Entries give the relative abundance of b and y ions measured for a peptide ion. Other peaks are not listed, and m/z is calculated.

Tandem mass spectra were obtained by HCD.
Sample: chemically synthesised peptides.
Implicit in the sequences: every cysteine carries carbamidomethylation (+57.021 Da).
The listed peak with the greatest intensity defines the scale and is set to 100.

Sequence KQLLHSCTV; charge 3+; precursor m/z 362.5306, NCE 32
110.0706 100 immonium H
118.0863 38 y1
257.1608 6 b2
310.6976 39 b5(2+)
354.2136 25 b6(2+)
370.2449 11 b3
483.3289 26 b4
620.3879 17 b5
707.4199 5 b6

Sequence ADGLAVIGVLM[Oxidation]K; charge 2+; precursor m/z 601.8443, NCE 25
147.1128 5 y1
187.0713 10 b2
244.0928 40 b3
294.1482 12 y2
338.7068 1 y6(2+)
357.1768 41 b4
388.2409 1 y7(2+)
407.2323 19 y3
423.7595 2 y8(2+)
428.2140 36 b5
480.3015 1 y9(2+)
506.3007 11 y4
508.8123 2 y10(2+)
527.2824 38 b6
563.3221 92 y5
566.3257 1 y11(2+)
640.3665 14 b7
676.4062 100 y6
697.3879 4 b8
775.4746 73 y7
796.4564 4 b9
846.5117 98 y8
909.5404 1 b10
959.5958 4 y9
1016.6172 9 y10
1056.5758 2 b11
1131.6442 1 y11

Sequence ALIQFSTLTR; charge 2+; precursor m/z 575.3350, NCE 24
175.1190 4 y1
185.1284 50 b2
276.1666 8 y2
289.1689 1 y5(2+)
298.2125 27 b3
362.7030 1 y6(2+)
389.2507 6 y3
426.2711 13 b4
426.7323 17 y7(2+)
483.2744 68 y8(2+)
490.2984 10 y4
539.8164 4 y9(2+)
573.3395 9 b5
577.3304 49 y5
660.3715 2 b6
724.3988 100 y6
761.4192 1 b7
852.4574 95 y7
874.5033 1 b8
965.5414 33 y8
975.5510 1 b9
1078.6255 1 y9

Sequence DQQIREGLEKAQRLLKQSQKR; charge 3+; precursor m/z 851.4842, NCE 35
175.1190 100 y1
244.0928 21 b2
303.2139 5 y2
372.1514 17 b3
431.2725 4 y3
485.2354 2 b4
518.3045 6 y4
578.8673 4 y9(2+)
634.8333 4 b11(2+)
641.3365 6 b5
642.8966 4 y10(2+)
646.3631 9 y5
678.4152 5 y11(2+)
742.4626 41 y12(2+)
774.4581 12 y6
776.9131 10 b13(2+)
806.9839 4 y13(2+)
863.5259 3 y14(2+)
887.5421 13 y7
889.9972 3 b15(2+)
892.0367 18 y15(2+)
940.4847 2 b8
954.0447 5 b16(2+)
956.5580 16 y16(2+)
1000.6262 12 y8
1018.0740 5 b17(2+)
1069.5272 14 b9
1125.6193 4 b19(2+)
1189.6667 21 b20(2+)
1197.6222 2 b10

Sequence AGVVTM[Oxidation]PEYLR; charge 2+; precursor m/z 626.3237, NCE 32
129.0659 2 b2
175.1190 19 y1
228.1343 53 b3
288.2030 4 y2
327.2027 14 b4
339.1845 2 y5(2+)
412.7022 6 y6(2+)
428.2504 7 b5
451.2664 4 y3
463.2260 12 y7(2+)
512.7603 11 y8(2+)
562.2944 2 y9(2+)
575.2858 9 b6
580.3090 2 y4
590.8052 1 y10(2+)
677.3617 100 y5
824.3971 27 y6
925.4448 72 y7
1024.5132 25 y8

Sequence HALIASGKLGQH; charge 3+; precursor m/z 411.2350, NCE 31
156.0768 100 y1
209.1033 43 b2
227.6241 1 y4(2+)
253.6579 1 b5(2+)
284.1353 2 y2
291.6715 5 y5(2+)
297.1739 1 b6(2+)
320.1823 6 y6(2+)
322.1874 32 b3
341.1568 24 y3
363.6983 10 y7(2+)
389.7321 1 b8(2+)
399.2169 10 y8(2+)
435.2714 35 b4
446.2742 3 b9(2+)
454.2408 33 y4
455.7589 8 y9(2+)
474.7849 2 b10(2+)
506.3085 18 b5
512.3009 4 y10(2+)
538.8142 2 b11(2+)
547.8195 4 y11(2+)
582.3358 4 y5
593.3406 5 b6
639.3573 11 y6
650.3621 7 b7
726.3893 14 y7
778.4570 2 b8
797.4265 14 y8
910.5105 3 y9

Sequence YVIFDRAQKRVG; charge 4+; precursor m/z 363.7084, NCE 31
359.5368 2 y9(3+)
407.7539 28 y7(2+)
459.3038 5 y4
465.2674 19 y8(2+)
538.8016 100 y9(2+)
587.3624 3 y5
595.3436 26 y10(2+)
658.3995 6 y6

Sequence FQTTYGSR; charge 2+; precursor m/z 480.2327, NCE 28
175.1190 2 y1
241.6215 1 y4(2+)
262.1510 1 y2
276.1343 38 b2
292.1454 1 y5(2+)
319.1725 11 y3
342.6692 1 y6(2+)
377.1819 4 b3
406.6985 2 y7(2+)
478.2296 1 b4
482.2358 14 y4
583.2834 21 y5
684.3311 100 y6
812.3897 5 y7

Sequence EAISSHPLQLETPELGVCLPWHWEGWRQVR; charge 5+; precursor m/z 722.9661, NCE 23
175.1190 1 y1
201.0870 12 b2
314.1711 3 b3
401.2275 1 y6(2+)
418.2191 1 b8(2+)
482.2484 3 b9(2+)
512.9251 3 y11(3+)
538.7904 4 b10(2+)
558.7885 1 y8(2+)
603.3117 9 b11(2+)
603.9633 2 y13(3+)
625.2940 2 b6
627.3180 2 y9(2+)
636.9861 3 y14(3+)
653.8355 7 b12(2+)
655.9933 22 y15(3+)
693.6880 12 y16(3+)
720.3576 2 y10(2+)
736.7021 5 y17(3+)
766.8832 2 b14(2+)
768.8840 14 y11(2+)
769.0531 100 y18(3+)
802.7357 24 y19(3+)
825.4260 19 y12(2+)
835.4308 1 b8
845.7499 3 y20(3+)
883.4445 4 y21(3+)
905.4413 10 y13(2+)
954.9756 4 y14(2+)
963.4894 4 b9
983.4863 10 y15(2+)
1040.0283 4 y16(2+)
1104.5497 1 y17(2+)
1153.0760 2 y18(2+)
1205.6161 2 b11
1306.6637 3 b12

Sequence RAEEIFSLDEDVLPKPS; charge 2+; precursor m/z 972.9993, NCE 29
203.1026 61 y2
228.1455 1 b2
331.1976 5 y3
357.1881 3 b3
428.2504 62 y4
486.2307 5 b4
531.2667 2 b9(2+)
541.3344 11 y5
595.7880 2 b10(2+)
599.3148 8 b5
600.3113 1 y11(2+)
640.4028 8 y6
653.3015 11 b11(2+)
702.8357 5 b12(2+)
746.3832 9 b6
755.4298 2 y7
759.3777 1 b13(2+)
833.4152 5 b7
871.9516 2 b15(2+)
884.4724 4 y8
920.4780 9 b16(2+)
946.4993 7 b8
999.4993 2 y9
1061.5262 14 b9
1112.5834 1 y10
1190.5688 3 b10
1199.6154 1 y11
1305.5957 38 b11
1346.6838 1 y12
1404.6642 25 b12
1459.7679 1 y13
1517.7482 100 b13
1588.8104 1 y14
1742.8960 4 b15

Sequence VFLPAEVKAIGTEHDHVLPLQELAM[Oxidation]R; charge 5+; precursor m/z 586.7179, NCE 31
175.1190 8 y1
197.0994 2 y3(2+)
247.1441 100 b2
253.6414 7 y4(2+)
318.1627 1 y5(2+)
322.1544 10 y2
360.2282 18 b3
382.1920 5 y6(2+)
393.1915 50 y3
457.2809 1 b4
487.2604 17 y8(2+)
506.2755 38 y4
543.8024 2 y9(2+)
582.3054 8 b16(3+)
602.3052 1 y15(3+)
615.3282 9 b17(3+)
635.3181 57 y5
653.0229 10 b18(3+)
657.3607 1 b6
685.3738 1 b19(3+)
719.3796 1 y12(2+)
723.0685 1 b20(3+)
756.4291 2 b7
758.4072 1 y20(3+)
763.3767 22 y6
801.4214 2 y21(3+)
804.4250 1 b15(2+)
857.4514 8 y23(3+)
872.9545 11 b16(2+)
876.4608 3 y7
922.4887 8 b17(2+)
931.4649 1 y16(2+)
973.5135 6 y8
979.0307 12 b18(2+)
1084.0991 2 b20(2+)
1086.5975 1 y9
1201.6284 1 y21(2+)

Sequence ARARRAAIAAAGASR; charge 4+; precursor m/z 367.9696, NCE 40
167.0977 3 y3(2+)
175.1190 32 y1
204.4665 6 b5(3+)
228.1455 11 b2
231.1270 1 y5(2+)
251.8245 20 b7(3+)
262.1510 25 y2
289.5192 10 b8(3+)
299.1826 1 b3
306.1960 5 b5(2+)
313.1983 11 b9(3+)
333.1881 23 y3
336.8773 3 b10(3+)
341.7146 6 b6(2+)
377.2332 31 b7(2+)
390.2096 100 y4
433.7752 41 b8(2+)
461.2467 42 y5
469.2938 42 b9(2+)
504.8123 12 b10(2+)
532.2838 13 y6
540.3309 1 b11(2+)
568.8416 2 b12(2+)
603.3209 3 y7
682.4219 1 b6